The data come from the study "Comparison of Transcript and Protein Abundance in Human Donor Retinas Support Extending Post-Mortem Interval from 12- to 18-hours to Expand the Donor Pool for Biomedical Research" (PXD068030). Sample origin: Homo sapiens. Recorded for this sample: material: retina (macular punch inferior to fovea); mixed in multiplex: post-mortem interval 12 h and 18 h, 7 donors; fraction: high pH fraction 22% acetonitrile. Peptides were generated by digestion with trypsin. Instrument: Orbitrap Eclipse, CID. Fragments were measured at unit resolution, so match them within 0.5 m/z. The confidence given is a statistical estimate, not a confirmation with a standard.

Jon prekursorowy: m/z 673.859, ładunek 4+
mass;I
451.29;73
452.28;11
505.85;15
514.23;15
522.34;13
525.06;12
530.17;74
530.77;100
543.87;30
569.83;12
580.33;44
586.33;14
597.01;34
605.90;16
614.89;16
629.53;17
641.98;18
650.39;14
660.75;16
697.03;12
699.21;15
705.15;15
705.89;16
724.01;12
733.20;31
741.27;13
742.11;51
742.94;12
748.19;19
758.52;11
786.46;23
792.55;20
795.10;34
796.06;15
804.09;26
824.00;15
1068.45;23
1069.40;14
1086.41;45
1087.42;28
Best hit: EIYFHGEPIPVTVTVTNNTEK(+304.21) (prob. 90%)
Modifications: a TMTpro tag on K21
Intensity explained: 47%
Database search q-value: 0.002
Protein match: S-arrestin (SAG, P10523)
Taxon: Homo sapiens
Precursor neutral mass: 2691.407 Da
Fragment matches: 451.29 is y1+, 742.11 is b13++, 1086.41 is b9+, 580.33 is y2+, 795.10 is y4+ or y12-H2O++, 543.87 is b9++, 1087.42 is b9+ 13C, 804.09 is y12++, 1068.45 is b9-H2O+, 792.55 is b14++, 641.98 is b11++, 605.90 is y8++, 705.89 is y10++, 505.85 is y6++, 1069.40 is b9-H2O+ 13C, 452.28 is y1+ 13C